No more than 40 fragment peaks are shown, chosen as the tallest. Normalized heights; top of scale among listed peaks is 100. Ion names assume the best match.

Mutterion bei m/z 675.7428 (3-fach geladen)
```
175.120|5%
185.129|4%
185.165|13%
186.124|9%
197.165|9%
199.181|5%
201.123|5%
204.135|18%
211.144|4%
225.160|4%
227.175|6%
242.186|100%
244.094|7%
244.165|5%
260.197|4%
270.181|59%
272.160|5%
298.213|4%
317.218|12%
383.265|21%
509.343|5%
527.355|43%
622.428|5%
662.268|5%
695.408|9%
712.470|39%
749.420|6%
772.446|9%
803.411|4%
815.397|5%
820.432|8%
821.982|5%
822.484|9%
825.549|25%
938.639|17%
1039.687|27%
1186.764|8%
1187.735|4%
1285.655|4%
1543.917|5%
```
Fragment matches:
186.124 → y2-H2O
199.181 → int(LL-CO)
204.135 → y2
211.144 → int(PL)
227.175 → int(LL)
242.186 → a2
244.094 → int(GAD)
270.181 → b2
317.218 → y3
383.265 → b3
527.355 → y5
712.470 → y7
772.446 → y15++
821.982 → y16++
822.484 → y16++ 13C
825.549 → y8
938.639 → y9
1039.687 → y10
1186.764 → y11
Candidate: [Carbamidomethyl]-VLLVGADNFTLLGKPLLGK
Certainty: moderate, 70%
Neutral mass: 2024.207 Da

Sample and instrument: The material is from Homo sapiens. Paclitaxel-arrested 293T cells lysed, anti-FLAG immunoprecipitation, SDS-PAGE, in-gel tryptic digestion; nano-LC C18 120 min gradient, Q Exactive HF-X DDA, ion trap CID MS/MS; Sequest HT/Proteome Discoverer and SAINT scoring. Sample details: strain: HEK293T; material: cells; treatment: paclitaxel (mitotic arrest); time: mitosis; medium: DMEM with 10% fetal bovine serum; extract: anti-FLAG immunoprecipitation, in-gel digest. Peptides were generated by digestion with trypsin. MS/MS fragmentation: HCD.